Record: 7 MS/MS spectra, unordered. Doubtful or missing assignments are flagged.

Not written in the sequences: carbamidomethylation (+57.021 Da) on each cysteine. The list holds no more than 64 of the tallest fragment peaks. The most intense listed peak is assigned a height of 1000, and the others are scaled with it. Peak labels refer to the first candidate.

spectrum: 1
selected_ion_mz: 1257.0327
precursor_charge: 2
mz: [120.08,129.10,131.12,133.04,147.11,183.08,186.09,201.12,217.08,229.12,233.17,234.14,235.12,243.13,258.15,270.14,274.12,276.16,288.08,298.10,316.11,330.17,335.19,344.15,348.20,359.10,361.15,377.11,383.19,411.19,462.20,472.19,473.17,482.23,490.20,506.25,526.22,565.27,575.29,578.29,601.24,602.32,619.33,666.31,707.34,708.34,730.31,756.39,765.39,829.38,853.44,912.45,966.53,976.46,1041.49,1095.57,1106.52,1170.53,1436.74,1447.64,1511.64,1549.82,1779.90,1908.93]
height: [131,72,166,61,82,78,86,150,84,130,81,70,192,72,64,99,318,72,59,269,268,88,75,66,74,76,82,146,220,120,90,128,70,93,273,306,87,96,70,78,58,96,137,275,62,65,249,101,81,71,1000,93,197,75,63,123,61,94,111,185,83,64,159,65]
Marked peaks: nothing assigned
Sequences that fit: no confident match
Neutral mass: 2512.051 Da

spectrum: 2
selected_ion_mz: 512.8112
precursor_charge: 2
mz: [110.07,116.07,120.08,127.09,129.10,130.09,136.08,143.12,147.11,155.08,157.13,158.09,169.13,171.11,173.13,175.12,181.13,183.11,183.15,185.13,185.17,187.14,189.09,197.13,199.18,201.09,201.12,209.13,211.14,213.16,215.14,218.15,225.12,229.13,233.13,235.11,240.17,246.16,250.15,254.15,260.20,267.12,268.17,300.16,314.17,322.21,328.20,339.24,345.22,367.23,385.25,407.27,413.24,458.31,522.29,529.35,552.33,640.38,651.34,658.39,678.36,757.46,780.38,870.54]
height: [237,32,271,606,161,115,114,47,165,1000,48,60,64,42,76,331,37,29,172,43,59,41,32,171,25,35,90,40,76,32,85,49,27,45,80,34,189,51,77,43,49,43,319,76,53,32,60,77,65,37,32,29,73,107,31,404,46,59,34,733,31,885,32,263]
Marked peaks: 127.09 [a2], 143.12 [internal VA-CO], 155.08 [b2], 157.13 [internal AI-CO], 158.09 [y1-NH3], 171.11 [internal VA], 175.12 [y1], 183.15 [internal PI-CO], 185.13 [internal AI], 185.17 [internal IV-CO], 201.09 [internal EA], 211.14 [internal PI], 213.16 [internal IV], 229.13 [y2-NH3], 240.17 [a3], 246.16 [y2], 250.15 [b3-H2O], 268.17 [b3], 300.16 [internal VEA], 314.17 [internal EAI], 328.20 [y3-NH3], 339.24 [a4], 345.22 [y3], 367.23 [b4], 413.24 [internal IVEA], 458.31 [y4], 529.35 [y5], 640.38 [y6-H2O], 658.39 [y6], 757.46 [y7], 870.54 [y8]
Sequences that fit:
* GPIVEAIVAR: confident
Elemental formula: C46H81N13O13
Error: +0.2 ppm
Neutral mass: 1023.608 Da

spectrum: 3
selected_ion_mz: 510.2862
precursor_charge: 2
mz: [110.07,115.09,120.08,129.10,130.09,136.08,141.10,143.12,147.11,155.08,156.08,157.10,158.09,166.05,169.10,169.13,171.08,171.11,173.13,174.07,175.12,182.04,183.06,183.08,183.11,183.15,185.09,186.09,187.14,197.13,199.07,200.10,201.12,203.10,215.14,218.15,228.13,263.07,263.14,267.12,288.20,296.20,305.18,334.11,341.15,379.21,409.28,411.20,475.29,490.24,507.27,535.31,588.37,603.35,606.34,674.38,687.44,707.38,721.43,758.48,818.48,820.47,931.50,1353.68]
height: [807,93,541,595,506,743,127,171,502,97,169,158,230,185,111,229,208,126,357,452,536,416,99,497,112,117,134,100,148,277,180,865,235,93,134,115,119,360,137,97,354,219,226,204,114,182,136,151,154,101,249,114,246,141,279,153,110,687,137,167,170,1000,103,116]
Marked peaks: 120.08 [F immonium], 158.09 [y1-NH3], 175.12 [y1], 183.08 [b2-NH3], 200.10 [b2], 379.21 [y3], 490.24 [y4-NH3], 507.27 [y4], 606.34 [y5], 707.38 [y6], 820.47 [y7], 931.50 [y8-NH3]
Sequences that fit:
* AQLTVQGFR: confident
Elemental formula: C45H74N14O13
Error: +1.8 ppm
Neutral mass: 1018.558 Da

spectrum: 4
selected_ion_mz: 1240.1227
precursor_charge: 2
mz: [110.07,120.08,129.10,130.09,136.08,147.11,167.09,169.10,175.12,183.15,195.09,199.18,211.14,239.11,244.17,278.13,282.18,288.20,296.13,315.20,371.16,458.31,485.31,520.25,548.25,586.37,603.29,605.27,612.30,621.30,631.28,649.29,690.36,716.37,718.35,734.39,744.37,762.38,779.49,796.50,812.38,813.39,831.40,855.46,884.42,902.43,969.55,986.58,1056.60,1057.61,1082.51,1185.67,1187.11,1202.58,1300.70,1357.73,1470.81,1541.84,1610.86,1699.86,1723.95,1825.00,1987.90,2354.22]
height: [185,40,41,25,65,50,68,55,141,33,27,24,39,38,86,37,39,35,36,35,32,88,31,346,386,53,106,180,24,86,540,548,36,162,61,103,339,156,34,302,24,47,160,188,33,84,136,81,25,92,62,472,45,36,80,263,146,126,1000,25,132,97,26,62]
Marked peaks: nothing assigned
Sequences that fit: unidentified
Neutral mass: 2478.231 Da

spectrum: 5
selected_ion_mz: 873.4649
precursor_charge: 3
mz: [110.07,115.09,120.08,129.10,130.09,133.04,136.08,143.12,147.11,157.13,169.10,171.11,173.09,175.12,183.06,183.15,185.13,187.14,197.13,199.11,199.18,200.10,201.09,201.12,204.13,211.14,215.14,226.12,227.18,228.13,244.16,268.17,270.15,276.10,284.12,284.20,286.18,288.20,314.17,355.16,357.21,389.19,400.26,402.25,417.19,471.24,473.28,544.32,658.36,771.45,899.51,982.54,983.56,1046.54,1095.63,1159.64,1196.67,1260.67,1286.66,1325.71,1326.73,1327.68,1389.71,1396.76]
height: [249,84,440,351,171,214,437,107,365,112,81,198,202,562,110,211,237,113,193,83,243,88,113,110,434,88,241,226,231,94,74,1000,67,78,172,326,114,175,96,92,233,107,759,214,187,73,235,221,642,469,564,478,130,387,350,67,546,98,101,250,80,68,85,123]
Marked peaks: nothing assigned
Sequences that fit: unassigned
Neutral mass: 2617.373 Da

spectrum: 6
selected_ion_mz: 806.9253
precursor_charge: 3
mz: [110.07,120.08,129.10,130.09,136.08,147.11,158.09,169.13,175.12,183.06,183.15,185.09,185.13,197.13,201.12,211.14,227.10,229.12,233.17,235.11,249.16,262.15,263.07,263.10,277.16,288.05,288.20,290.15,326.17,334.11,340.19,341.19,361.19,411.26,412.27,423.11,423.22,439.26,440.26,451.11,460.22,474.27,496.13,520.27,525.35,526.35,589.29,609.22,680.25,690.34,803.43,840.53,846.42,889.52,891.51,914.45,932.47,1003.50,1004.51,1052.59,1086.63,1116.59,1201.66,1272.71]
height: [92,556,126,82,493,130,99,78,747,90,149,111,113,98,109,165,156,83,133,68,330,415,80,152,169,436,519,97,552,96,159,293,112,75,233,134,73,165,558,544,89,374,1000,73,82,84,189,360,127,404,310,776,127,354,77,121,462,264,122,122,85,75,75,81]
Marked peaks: nothing assigned
Sequences that fit: unknown
Neutral mass: 2417.754 Da

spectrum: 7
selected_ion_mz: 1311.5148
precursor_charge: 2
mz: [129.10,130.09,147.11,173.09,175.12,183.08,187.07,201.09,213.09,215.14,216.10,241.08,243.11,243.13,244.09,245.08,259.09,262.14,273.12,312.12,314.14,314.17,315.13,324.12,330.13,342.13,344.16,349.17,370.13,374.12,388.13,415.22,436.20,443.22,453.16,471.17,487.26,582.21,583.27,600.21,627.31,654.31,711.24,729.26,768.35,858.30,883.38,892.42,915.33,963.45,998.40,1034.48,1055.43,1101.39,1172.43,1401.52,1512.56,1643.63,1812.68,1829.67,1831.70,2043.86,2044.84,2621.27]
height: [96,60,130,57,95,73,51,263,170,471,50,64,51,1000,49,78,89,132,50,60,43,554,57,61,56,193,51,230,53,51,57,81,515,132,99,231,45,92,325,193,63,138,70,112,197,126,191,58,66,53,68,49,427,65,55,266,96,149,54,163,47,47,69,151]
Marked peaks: nothing assigned
Sequences that fit: not identified
Neutral mass: 2621.015 Da

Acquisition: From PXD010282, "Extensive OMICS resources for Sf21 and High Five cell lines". Species listed for the study: Spodoptera frugiperda and Trichoplusia ni. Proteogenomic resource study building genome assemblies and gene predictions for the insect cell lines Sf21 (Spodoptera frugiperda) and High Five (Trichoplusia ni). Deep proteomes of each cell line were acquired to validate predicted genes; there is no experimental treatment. Peptides were produced with trypsin as the protease. Multiply charged fragments may be listed at their singly charged m/z, since the data were charge-deconvoluted.